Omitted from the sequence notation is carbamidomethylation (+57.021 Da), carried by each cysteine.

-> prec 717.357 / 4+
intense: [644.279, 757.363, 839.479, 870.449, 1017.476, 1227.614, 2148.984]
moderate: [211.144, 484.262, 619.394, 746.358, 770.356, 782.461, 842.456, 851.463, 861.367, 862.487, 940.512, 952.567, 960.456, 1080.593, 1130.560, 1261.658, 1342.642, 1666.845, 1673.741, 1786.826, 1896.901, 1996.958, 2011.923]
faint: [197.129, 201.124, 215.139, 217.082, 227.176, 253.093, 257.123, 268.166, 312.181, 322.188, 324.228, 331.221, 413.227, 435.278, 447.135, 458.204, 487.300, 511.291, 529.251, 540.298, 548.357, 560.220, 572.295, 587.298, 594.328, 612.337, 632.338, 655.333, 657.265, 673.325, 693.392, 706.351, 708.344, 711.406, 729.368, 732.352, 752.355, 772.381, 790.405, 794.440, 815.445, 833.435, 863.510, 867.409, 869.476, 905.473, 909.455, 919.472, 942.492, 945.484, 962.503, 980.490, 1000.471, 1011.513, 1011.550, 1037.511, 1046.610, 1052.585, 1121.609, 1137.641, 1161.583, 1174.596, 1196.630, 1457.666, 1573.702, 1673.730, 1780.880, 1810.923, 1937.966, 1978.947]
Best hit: RWADDIIPLLTDDDPLGVDDFATHR (0.99)
PTMs: none
Molecular formula: C127H192N34O42
Explained intensity: 53%
Taxon: Streptomyces rimosus
Measured neutral mass: 2865.399 Da
Order not fixed by the main ion series: R1-D4, P8-L9, T11-D12, V18-D19, D20-F21, H24-R25
Peak annotations:
197.13  internal-LT-H2O
211.14  internal-IP
215.14  internal-LT
217.08  internal-TD
227.18  internal-II
268.17  internal-PLG
312.18  y2
324.23  internal-IIP
413.23  y3
447.14  internal-TDDD
484.26  y4
529.25  b4
644.28  b5
655.33  internal-PLLTDD
729.37  a6
746.36  y6
757.36  b6
842.46  a7
870.45  b7
960.46  y8
1017.48  y9
1052.59  a9
1080.59  b9
1130.56  y10
1227.61  y11
1342.64  y12
1457.67  y13
1673.74  y15
1786.83  y16
1978.95  y18-H2O
1996.96  y18

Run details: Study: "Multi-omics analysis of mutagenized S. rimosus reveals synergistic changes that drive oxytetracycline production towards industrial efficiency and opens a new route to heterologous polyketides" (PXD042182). Source species: Streptomyces rimosus subsp. rimosus. The sample: material: cells. The protease used was trypsin. Source instrument: Q Exactive HF. The software merged each recognised isotope cluster into one peak at charge 1.